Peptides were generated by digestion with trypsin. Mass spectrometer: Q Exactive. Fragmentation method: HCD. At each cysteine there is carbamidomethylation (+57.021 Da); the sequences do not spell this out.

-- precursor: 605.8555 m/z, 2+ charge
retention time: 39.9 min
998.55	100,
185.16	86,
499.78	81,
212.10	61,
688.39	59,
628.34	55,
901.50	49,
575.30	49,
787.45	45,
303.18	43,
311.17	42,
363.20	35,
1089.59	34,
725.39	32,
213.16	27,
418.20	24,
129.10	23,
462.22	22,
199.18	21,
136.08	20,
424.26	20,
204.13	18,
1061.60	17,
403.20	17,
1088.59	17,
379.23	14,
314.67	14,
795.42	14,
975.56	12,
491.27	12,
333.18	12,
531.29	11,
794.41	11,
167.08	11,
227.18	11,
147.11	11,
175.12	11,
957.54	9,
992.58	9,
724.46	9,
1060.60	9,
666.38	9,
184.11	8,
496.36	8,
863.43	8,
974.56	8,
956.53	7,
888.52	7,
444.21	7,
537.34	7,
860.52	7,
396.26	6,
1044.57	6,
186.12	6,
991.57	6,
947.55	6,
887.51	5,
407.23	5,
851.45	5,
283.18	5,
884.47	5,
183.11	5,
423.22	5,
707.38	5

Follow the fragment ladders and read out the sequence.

Precursor neutral mass is 1209.696 Da (m/z 605.8555, charge state 2+).

Starting from water plus a proton (19.018), the y series reads from the C-terminus:
y1 147.11: +128.09 = K
y2 204.13: +57.02 = G
y3 333.18: +129.05 = a mass that would fit E
y4 462.22: +129.04 = E
y5 575.30: +113.08 = L/I
y6 688.39: +113.09 = L/I
y7 787.45: +99.06 = V
y8 901.50: +114.05 = N
y9 998.55: +97.05 = P
MH+ exceeds the last y ion by 212.15, corresponding to possibly L/I + V (order not shown)

b-ion ladder, read starting at the N-terminus, from a single proton (1.007):
b2 213.16: +212.15 = possibly L/I + V (order not shown)
b4 424.26: +211.10 = possibly N + P (order not shown)

Combined: [212.15 Da]PNVLLE[129.05 Da]GK. These steps give only the mass of each gap. Mass does not tell L from I, so L stands for either.

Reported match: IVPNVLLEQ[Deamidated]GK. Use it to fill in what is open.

The gap of 212.15 is IV, calculated 212.152.
The gap of 129.05 is Q[Deamidated], calculated 129.043.
Its calculated mass is 1209.697 Da, and the precursor gives 1209.696.

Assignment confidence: very high, 99%
Fragment assignments: 129.10 is y1-H2O+, 147.11 is y1+, 184.11 is int. PN-CO, 185.16 is a2+, 186.12 is y2-H2O+, 199.18 is int. LL-CO, 204.13 is y2+, 212.10 is int. PN, 213.16 is b2+, 227.18 is int. LL, 311.17 is int. VPN, 333.18 is y3+, 396.26 is a4+, 407.23 is b4-NH3+, 424.26 is b4+, 444.21 is y4-H2O+, 462.22 is y4+, 491.27 is y9-NH3++, 499.78 is y9++, 537.34 is int. PNVLL, 575.30 is y5+, 666.38 is int. PNVLLE, 688.39 is y6+, 787.45 is y7+, 860.52 is b8-H2O+, 884.47 is y8-NH3+, 901.50 is y8+, 998.55 is y9+